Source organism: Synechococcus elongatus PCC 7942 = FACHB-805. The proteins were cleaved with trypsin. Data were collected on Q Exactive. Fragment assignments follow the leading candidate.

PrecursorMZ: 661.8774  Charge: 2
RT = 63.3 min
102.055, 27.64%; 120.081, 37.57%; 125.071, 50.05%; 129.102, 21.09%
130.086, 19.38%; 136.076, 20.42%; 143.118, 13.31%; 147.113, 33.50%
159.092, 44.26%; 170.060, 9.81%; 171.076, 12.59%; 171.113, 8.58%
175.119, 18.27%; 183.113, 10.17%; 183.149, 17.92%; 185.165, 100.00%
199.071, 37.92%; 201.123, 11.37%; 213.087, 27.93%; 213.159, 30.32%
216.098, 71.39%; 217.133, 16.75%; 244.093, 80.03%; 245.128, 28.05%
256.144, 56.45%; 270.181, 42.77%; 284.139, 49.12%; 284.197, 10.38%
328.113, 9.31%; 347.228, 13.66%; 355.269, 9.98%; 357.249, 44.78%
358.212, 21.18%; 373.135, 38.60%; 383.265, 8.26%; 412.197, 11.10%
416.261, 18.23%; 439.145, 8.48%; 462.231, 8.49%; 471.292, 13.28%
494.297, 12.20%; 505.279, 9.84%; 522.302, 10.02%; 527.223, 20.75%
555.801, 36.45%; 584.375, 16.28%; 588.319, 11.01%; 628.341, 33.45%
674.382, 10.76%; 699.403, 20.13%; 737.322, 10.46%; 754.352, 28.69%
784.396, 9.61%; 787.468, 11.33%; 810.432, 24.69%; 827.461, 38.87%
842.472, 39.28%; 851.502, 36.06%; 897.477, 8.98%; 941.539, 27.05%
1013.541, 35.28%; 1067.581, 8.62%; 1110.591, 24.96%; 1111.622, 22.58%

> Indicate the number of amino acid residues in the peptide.
Length: 11 residues.

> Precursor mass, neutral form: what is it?
1321.740 Da, calculated as (m/z − 1.00728) × 2.

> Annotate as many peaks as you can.
147.113 -> y1 +K; 357.249 -> y3 +PL; 471.292 -> y4 +N; 584.375 -> y5 +L; 699.403 -> y6 +D; 827.461 -> y7 +Q; 1013.541 -> y8 +W; 1110.591 -> y9 +P; 555.801 -> y9++; 213.159 -> b2 +IV; 129.102 -> y1-H2O; 130.086 -> y1-NH3; 810.432 -> y7-NH3; 185.165 -> a2; 412.197 -> internal PWQ; 527.223 -> internal PWQD; 754.352 -> internal PWQDLN; 159.092 -> imm W

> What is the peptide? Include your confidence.
1. IVPWQDLNPLK (confidence 0.99)

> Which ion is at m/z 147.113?
mz=147.113; ion=y1; description=the last residue (K), charge 1+

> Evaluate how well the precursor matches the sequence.
Computed m/z 661.8770, giving +0.6 ppm error.

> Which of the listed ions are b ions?
b2.